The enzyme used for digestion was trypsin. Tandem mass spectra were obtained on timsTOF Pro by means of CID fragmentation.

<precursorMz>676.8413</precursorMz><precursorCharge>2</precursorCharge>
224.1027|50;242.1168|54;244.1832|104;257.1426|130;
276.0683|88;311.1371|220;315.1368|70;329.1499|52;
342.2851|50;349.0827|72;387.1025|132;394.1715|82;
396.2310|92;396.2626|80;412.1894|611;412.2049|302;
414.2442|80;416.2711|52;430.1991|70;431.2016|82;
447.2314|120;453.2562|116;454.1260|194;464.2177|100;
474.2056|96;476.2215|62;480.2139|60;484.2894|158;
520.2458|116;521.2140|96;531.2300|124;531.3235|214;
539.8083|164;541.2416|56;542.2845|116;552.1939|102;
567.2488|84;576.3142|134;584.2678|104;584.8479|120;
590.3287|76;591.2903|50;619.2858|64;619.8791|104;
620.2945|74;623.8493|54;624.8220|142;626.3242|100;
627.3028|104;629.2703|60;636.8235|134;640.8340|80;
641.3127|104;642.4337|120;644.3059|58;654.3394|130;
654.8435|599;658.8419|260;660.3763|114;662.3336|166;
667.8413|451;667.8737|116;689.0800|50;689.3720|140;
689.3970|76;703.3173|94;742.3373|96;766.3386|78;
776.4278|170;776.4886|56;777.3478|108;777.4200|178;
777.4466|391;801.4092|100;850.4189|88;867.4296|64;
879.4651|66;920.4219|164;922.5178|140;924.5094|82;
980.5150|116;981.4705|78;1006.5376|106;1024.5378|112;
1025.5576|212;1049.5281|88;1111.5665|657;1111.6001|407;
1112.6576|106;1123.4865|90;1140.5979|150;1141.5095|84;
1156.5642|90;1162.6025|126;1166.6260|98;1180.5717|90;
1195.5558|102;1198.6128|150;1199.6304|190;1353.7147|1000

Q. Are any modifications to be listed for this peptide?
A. Yes, the following: carbamidomethylation on the N-terminus.

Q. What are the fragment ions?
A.
531.3235	y5
689.3970	y7
776.4278	y8
1024.5378	y10
1111.5665	y11
1198.6128	y12
242.1168	b2
329.1499	b3
430.1991	b4
414.2442	y4-H2O
1006.5376	y10-H2O
591.2903	y12-NH3^2
224.1027	b2-H2O
311.1371	b3-H2O
412.1894	b4-H2O
703.3173	b7-H2O
667.8413	p-H2O^2

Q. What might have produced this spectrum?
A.
1. (cam)-PSSTFSGTVSTPK, probable

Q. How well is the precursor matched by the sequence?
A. Referenced to the computed m/z of 676.8383, the error is +4.5 ppm.